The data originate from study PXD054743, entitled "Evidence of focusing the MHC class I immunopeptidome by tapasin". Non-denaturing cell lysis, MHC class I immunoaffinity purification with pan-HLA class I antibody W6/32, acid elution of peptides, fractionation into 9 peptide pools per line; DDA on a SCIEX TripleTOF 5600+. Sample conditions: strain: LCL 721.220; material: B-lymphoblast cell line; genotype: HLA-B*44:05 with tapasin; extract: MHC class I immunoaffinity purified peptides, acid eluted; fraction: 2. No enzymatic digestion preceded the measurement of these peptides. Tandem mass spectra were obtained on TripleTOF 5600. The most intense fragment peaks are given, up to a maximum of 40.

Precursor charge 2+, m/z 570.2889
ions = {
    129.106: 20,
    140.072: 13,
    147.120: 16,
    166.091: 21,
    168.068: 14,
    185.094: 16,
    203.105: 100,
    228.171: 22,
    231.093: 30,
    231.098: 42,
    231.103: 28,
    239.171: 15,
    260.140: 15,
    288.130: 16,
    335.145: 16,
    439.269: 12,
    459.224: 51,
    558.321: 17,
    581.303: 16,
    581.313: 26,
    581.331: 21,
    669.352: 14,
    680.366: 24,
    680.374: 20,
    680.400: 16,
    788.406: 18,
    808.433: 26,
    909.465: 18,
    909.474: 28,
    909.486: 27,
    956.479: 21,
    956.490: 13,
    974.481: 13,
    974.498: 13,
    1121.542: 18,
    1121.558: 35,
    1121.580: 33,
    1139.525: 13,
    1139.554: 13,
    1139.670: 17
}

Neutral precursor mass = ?
Take the m/z, subtract 1.00728, multiply what remains by 2, and you get 1138.563 Da.

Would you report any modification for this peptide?
No, none.

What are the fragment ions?
581.313: y4
680.374: y5
808.433: y6
909.486: y7
231.098: b2
788.406: b7
974.498: b8
669.352: b6-H2O
956.479: b8-H2O
203.105: a2

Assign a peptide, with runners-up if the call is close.
TETQVKTWF (confident, 99%)